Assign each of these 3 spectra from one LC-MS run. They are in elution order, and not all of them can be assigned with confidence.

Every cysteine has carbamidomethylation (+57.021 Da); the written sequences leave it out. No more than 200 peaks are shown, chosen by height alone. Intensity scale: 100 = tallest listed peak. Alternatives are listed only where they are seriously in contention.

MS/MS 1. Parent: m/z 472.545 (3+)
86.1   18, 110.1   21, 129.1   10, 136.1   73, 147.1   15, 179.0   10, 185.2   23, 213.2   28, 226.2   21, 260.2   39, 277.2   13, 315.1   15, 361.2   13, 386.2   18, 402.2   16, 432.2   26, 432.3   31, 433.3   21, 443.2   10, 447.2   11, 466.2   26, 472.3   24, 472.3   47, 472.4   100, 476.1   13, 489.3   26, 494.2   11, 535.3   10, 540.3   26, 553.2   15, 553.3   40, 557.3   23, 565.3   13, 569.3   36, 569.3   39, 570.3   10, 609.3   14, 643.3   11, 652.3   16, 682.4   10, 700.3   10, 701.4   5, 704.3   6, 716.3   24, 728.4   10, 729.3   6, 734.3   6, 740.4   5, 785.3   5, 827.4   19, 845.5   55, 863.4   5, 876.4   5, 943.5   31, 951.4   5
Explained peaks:
129.1,y1-H2O
136.1,immonium Y
147.1,y1
226.2,b2
277.2,y5^2
386.2,b3
432.3,b7^2
466.2,y4
476.1,b8^2
535.3,y5-H2O
540.3,b5
553.3,y5
700.3,b6
701.4,b6 iso1
716.3,y6
863.4,b7
876.4,y7
Sequence: KPCPGCYSAM[+15.9949]TK (90%)
Modifications: oxidation on M10 | Molecular formula: C58H94N16O19S3 | Explained intensity: 30% | Order taken from the database: K1-P2, P4-G5, A9-T11

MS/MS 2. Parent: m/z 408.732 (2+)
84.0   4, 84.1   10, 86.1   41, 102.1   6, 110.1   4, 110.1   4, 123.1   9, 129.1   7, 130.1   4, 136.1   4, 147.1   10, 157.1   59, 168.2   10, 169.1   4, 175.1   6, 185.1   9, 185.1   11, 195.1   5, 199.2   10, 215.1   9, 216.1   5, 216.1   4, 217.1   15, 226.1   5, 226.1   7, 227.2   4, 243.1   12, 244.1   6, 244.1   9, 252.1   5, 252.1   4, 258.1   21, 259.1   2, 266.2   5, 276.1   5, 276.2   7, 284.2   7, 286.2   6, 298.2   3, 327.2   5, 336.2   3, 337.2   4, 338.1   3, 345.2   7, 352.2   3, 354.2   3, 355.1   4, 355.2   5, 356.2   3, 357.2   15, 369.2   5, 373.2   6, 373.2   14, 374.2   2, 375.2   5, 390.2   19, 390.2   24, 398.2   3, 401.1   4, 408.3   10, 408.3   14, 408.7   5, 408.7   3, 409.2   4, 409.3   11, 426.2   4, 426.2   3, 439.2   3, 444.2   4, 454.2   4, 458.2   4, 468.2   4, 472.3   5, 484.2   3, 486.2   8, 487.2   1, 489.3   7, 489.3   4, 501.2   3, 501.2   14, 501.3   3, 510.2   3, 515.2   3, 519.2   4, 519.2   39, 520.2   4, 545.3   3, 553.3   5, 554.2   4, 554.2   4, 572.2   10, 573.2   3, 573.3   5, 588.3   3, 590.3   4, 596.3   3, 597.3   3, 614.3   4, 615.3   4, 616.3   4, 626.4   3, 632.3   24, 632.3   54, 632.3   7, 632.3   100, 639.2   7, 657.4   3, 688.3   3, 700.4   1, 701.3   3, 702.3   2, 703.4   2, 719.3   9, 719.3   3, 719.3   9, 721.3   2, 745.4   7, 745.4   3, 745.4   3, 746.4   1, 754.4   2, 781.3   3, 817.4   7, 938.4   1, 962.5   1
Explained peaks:
86.1,immonium L/I
129.1,y1-H2O
147.1,y1
157.1,a2
185.1,b2
258.1,y2-H2O
276.2,y2
298.2,b3
373.2,y3-NH3 or y6^2
390.2,y3
501.2,y4-H2O
519.2,y4
520.2,y4 iso1
614.3,y5-H2O
615.3,y5-NH3
632.3,y5
745.4,y6
Sequence: ALLENEK (90%)
Modifications: none | Molecular formula: C35H61N9O13 | Explained intensity: 37% | Order taken from the database: none

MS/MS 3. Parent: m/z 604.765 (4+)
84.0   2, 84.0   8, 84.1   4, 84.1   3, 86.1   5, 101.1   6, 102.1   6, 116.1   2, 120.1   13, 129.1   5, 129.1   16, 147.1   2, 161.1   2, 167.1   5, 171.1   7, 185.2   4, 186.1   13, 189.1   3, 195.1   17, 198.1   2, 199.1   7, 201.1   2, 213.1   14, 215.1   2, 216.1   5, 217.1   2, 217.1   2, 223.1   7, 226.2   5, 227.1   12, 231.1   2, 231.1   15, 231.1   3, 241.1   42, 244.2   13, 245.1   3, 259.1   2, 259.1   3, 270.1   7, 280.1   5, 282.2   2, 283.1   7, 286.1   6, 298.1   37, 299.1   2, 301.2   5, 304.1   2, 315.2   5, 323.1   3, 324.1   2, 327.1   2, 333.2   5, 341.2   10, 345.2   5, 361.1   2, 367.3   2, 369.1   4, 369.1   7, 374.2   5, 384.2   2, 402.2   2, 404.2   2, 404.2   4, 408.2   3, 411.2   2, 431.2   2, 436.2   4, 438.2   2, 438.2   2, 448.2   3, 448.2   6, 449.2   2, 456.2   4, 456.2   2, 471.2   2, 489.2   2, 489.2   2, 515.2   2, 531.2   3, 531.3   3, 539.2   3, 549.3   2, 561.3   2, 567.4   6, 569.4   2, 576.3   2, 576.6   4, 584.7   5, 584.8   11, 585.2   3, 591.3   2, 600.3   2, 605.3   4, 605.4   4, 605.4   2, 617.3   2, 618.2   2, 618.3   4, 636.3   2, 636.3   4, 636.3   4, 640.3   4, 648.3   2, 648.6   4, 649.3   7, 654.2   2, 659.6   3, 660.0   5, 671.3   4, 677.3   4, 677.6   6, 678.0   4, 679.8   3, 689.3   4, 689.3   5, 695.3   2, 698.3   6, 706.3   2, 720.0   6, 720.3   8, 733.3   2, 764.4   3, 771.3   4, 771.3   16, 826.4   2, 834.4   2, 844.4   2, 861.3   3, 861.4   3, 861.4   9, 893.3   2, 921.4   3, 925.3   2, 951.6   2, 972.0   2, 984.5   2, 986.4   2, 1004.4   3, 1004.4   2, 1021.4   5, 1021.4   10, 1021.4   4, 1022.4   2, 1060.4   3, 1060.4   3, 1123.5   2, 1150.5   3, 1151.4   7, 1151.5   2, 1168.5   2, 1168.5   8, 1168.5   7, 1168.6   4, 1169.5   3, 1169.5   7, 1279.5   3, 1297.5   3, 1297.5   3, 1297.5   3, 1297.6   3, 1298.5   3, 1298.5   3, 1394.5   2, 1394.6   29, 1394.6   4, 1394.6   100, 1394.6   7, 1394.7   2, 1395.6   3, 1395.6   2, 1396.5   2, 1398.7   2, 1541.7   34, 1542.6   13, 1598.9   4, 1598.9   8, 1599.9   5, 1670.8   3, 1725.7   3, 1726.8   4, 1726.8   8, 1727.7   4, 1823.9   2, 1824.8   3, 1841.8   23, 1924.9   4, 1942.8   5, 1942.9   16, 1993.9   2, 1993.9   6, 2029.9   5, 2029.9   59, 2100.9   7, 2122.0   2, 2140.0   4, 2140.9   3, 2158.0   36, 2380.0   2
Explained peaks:
129.1,y1-H2O
147.1,y1
186.1,b2
231.1,y4^2
301.2,b3
374.2,y3
531.3,b5
677.3,y6
764.4,y7
861.4,y8-H2O or b16-H2O^2
1279.5,y12
1394.6,y13
Sequence: NADDDHEPQDMAVVDSSESQVK (65%); or something else (35%)

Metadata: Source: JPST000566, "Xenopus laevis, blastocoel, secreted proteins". In terms of species, the sample is from Xenopus laevis. Proteome analysis of blastocoel fluid from Xenopus laevis embryos to identify secreted proteins, using sensitive nanoLC-MS/MS with miniaturized spray columns. Protease used: trypsin. Fragment tolerance: 0.5 m/z.